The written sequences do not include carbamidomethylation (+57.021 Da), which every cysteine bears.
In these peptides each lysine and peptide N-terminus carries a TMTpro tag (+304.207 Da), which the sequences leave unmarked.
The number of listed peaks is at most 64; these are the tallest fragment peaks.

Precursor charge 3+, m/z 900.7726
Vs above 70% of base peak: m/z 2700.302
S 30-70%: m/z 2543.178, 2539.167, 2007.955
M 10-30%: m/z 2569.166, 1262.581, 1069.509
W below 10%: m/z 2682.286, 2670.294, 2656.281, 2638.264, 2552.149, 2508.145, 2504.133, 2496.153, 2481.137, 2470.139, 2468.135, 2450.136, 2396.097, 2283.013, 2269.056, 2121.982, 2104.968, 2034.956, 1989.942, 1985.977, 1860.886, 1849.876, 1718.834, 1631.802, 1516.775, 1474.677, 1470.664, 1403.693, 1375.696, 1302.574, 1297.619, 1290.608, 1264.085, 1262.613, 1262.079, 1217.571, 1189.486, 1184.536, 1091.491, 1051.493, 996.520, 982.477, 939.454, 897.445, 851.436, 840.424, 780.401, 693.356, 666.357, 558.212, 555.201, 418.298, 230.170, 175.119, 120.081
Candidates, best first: no reliable match
Neutral mass: 2699.296 Da

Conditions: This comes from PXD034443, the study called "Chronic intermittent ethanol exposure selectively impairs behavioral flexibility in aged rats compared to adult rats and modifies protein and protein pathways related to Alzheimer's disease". Source organism: Rattus norvegicus. Sample details: material: hippocampus; time: aged (70 weeks old at start); tmt mix: ethanol gavage and water gavage rats; fraction: 14. Peptides were produced with trypsin as the protease. Instrument: Q Exactive HF.